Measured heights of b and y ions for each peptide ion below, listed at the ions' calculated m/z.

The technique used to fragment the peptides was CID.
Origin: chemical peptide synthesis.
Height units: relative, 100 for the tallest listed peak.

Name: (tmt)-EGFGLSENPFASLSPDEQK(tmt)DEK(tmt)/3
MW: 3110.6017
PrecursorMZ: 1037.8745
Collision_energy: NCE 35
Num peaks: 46
359.213 10 b1
376.276 12 y1
416.234 6 b2
489.305 4 y4^2
505.318 49 y2
553.335 16 y5^2
563.303 12 b3
617.856 77 y6^2
620.345 31 y3
675.369 9 y7^2
723.896 70 y8^2
733.408 43 b5
767.412 53 y9^2
820.440 15 b6
823.954 20 y10^2
867.470 38 y11^2
902.988 18 y12^2
949.483 39 b7
976.522 4 y13^2
977.603 11 y4
1025.049 23 y14^2
1063.526 93 b8
1082.070 16 y15^2
1105.662 6 y5
1146.592 7 y16^2
1160.578 2 b9
1190.108 30 y17^2
1234.704 12 y6
1246.639 16 b19^2
1275.160 15 y19^2
1304.153 100 b20^2
1307.647 16 b10
1348.695 8 y20^2
1349.731 10 y7
1368.674 33 b21^2
1377.205 22 y21^2
1378.684 26 b11
1446.784 71 y8
1465.716 11 b12
1533.816 44 y9
1578.800 19 b13
1646.900 7 y10
1665.832 17 b14
1733.932 12 y11
1804.969 3 y12
1877.912 23 b16

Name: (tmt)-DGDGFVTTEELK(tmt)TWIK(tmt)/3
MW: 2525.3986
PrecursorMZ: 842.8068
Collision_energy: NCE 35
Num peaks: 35
345.197 7 b1
376.276 23 y1
402.219 3 b2
489.360 14 y2
517.246 48 b3
567.376 10 y5^2
574.267 5 b4
623.918 27 y6^2
675.439 18 y3
688.439 21 y7^2
721.335 16 b5
752.961 5 y8^2
776.487 28 y4
803.484 7 y9^2
820.404 13 b6
854.008 7 y10^2
875.967 40 b12^2
903.542 13 y11^2
921.452 4 b7
926.491 20 b13^2
977.077 6 y12^2
1005.587 100 y13^2
1019.530 23 b14^2
1022.499 2 b8
1063.101 5 y14^2
1076.072 32 b15^2
1091.612 24 y15^2
1133.745 10 y5
1151.542 8 b9
1246.829 4 y6
1280.584 11 b10
1375.871 3 y7
1393.668 4 b11
1504.914 1 y8
1707.009 1 y10

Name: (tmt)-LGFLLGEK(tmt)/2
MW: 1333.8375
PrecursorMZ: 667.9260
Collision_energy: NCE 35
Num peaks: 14
343.254 33 b1
376.276 62 y1
400.276 24 b2
505.318 15 y2
547.344 66 b3
562.340 100 y3
660.428 68 b4
675.424 50 y4
773.512 59 b5
788.508 45 y5
830.534 13 b6
935.576 20 y6
959.576 39 b7
992.598 72 y7

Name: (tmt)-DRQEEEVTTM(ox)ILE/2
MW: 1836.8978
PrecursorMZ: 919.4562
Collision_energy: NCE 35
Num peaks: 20
345.197 6 b1
374.229 1 y3
501.298 1 b2
508.746 4 b6^2
558.280 6 b7^2
608.804 3 b8^2
629.357 2 b3
659.328 12 b9^2
732.846 69 b10^2
789.388 77 b11^2
822.428 1 y7
845.930 41 b12^2
887.442 100 b5
1016.485 10 b6
1115.553 16 b7
1216.601 6 b8
1317.648 5 b9
1464.684 3 b10
1493.715 5 y12
1577.768 2 b11

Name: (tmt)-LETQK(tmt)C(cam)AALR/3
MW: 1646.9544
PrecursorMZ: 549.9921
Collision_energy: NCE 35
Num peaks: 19
175.119 12 y1
288.203 2 y2
343.254 8 b1
359.240 4 y3
430.277 6 y4
472.297 17 b2
474.287 6 y6^2
529.834 100 b5^2
538.316 15 y7^2
573.345 6 b3
588.840 44 y8^2
590.308 13 y5
609.849 19 b6^2
645.368 56 b7^2
653.361 30 y9^2
680.887 87 b8^2
701.403 6 b4
737.429 89 b9^2
947.566 2 y6

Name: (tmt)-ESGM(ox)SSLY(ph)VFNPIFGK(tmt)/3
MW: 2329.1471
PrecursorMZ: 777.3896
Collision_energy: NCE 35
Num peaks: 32
290.686 1 y3^2
347.228 2 y4^2
359.213 11 b1
376.276 71 y1
395.755 56 y5^2
433.297 70 y2
446.245 4 b2
452.776 28 y6^2
503.266 6 b3
526.311 5 y7^2
575.845 12 y8^2
580.366 100 y3
650.302 20 b4
693.450 26 y4
697.360 22 y9^2
737.334 34 b5
753.902 21 y10^2
790.502 87 y5
797.418 8 y11^2
824.366 10 b6
840.934 7 y12^2
904.545 45 y6
914.451 6 y13^2
937.450 21 b7
942.962 5 y14^2
986.478 6 y15^2
1051.614 18 y7
1150.682 3 y8
1180.479 38 b8
1279.548 19 b9
1426.616 18 b10
1540.659 27 b11

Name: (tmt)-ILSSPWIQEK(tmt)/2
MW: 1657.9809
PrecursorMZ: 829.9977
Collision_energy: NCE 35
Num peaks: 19
343.254 28 b1
376.276 18 y1
456.338 29 b2
505.318 14 y2
515.300 4 y6^2
543.370 30 b3
602.332 12 y8^2
630.402 39 b4
633.377 30 y3
746.461 18 y4
913.534 17 b6
932.540 9 y5
1026.619 22 b7
1029.593 100 y6
1116.625 34 y7
1154.677 11 b8
1203.657 44 y8
1283.720 17 b9
1316.741 49 y9

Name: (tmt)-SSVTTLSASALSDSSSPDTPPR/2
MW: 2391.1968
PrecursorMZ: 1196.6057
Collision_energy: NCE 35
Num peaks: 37
369.224 9 y3
404.234 8 b2
470.272 79 y4
503.303 16 b3
585.299 2 y5
604.350 17 b4
665.318 1 y13^2
682.352 14 y6
705.398 29 b5
769.384 7 y7
818.482 32 b6
856.416 8 y8
905.514 35 b7
943.448 100 y9
945.458 3 y19^2
976.551 14 b8
994.992 1 y20^2
1058.475 14 y10
1063.583 21 b9
1134.620 15 b10
1145.507 31 y11
1247.704 29 b11
1258.591 19 y12
1329.628 16 y13
1334.736 9 b12
1416.660 36 y14
1449.763 65 b13
1487.697 24 y15
1536.795 5 b14
1574.729 48 y16
1623.828 5 b15
1687.813 14 y17
1710.859 12 b16
1788.861 13 y18
1889.909 13 y19
1922.939 56 b18
1988.977 2 y20

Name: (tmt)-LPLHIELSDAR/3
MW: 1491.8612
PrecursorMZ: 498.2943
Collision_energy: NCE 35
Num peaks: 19
175.119 2 y1
246.156 40 y2
343.254 2 b1
345.729 39 b4^2
361.183 2 y3
402.217 15 y7^2
440.307 3 b2
448.215 8 y4
466.792 35 b6^2
470.746 3 y8^2
523.334 14 b7^2
527.288 2 y9^2
553.391 24 b3
561.299 10 y5
566.850 3 b8^2
624.363 100 b9^2
659.882 1 b10^2
690.450 25 b4
803.426 16 y7

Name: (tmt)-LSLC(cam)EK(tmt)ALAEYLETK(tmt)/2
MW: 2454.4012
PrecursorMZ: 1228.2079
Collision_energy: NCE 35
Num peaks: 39
343.254 3 b1
376.276 19 y1
430.286 9 b2
477.323 50 y2
543.370 13 b3
606.366 38 y3
630.873 4 b7^2
633.861 1 y9^2
687.415 8 b8^2
703.401 11 b4
719.450 25 y4
722.934 8 b9^2
787.455 30 b10^2
812.490 29 y10^2
832.444 28 b5
868.987 28 b11^2
877.011 8 y11^2
882.513 89 y5
925.529 15 b12^2
957.026 23 y12^2
990.050 49 b13^2
1011.556 53 y6
1013.568 20 y13^2
1040.574 16 b14^2
1057.084 44 y14^2
1082.593 78 y7
1189.702 60 b6
1195.677 78 y8
1260.739 55 b7
1266.714 58 y9
1373.823 88 b8
1444.860 64 b9
1573.902 100 b10
1623.972 51 y10
1736.966 46 b11
1753.015 18 y11
1850.050 55 b12
1913.045 28 y12
1979.092 71 b13